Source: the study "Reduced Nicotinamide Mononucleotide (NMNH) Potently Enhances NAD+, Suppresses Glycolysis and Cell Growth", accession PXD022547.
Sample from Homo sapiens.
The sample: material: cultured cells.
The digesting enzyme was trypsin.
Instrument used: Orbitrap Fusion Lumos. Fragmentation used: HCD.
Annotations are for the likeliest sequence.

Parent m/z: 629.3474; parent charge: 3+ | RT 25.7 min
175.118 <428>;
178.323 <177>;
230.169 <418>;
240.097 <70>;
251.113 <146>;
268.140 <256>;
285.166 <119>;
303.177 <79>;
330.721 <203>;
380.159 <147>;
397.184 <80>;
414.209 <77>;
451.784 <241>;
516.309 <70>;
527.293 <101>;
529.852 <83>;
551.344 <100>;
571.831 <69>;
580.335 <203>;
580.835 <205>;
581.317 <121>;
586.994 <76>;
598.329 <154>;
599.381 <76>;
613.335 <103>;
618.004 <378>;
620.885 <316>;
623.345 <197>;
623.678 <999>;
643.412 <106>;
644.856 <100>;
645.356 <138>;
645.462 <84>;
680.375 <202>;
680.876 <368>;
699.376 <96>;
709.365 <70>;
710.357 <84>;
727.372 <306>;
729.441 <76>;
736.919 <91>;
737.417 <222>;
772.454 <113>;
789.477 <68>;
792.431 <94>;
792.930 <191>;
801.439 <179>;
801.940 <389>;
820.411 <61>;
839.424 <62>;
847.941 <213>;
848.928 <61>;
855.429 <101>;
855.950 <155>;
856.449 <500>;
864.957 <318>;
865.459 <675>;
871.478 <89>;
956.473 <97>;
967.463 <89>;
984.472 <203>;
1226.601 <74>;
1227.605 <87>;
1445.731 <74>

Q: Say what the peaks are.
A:
175.12 → y(1) +R
303.18 → y(2) +Q
330.72 → y(3)^2+ +K[+229.1629]
789.48 → y(4) +E
451.78 → y(5)^2+ +L
516.31 → y(6)^2+ +E
580.34 → y(7)^2+ +Q
644.86 → y(8)^2+ +E
680.38 → y(9)^2+ +A
736.92 → y(10)^2+ +L
801.44 → y(11)^2+ +E
285.17 → b(2) +QR
414.21 → b(3) +E
527.29 → b(4) +L
598.33 → b(5) +A
727.37 → b(6) +E
855.43 → b(7) +Q
984.47 → b(8) +E
1226.60 → b(10) +LE
792.43 → b(11)^2+ +K[+229.1629]
643.41 → y(3)-NH3
772.45 → y(4)-NH3
792.93 → y(11)-NH3^2+
268.14 → b(2)-NH3
397.18 → b(3)-NH3
709.37 → b(6)-H2O
847.94 → b(12)-NH3^2+
699.38 → a(6)
956.47 → a(8)
623.35 → parent-H2O^3+
623.68 → parent-NH3^3+
230.17 → cleaved tag
580.84 → y(7)^2+ 13C
645.36 → y(8)^2+ 13C
1227.61 → b(10) 13C

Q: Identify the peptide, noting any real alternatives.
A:
* QRELAEQELEK[+229.1629]QR, 0.99

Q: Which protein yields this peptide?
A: Plectin (PLEC, Q15149), residues 1823 to 1835.

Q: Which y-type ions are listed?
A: y1, y2, y3, y4, y5, y6, y7, y8, y9, y10 and y11.

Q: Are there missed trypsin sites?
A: 2 left uncut: after R2 and K11.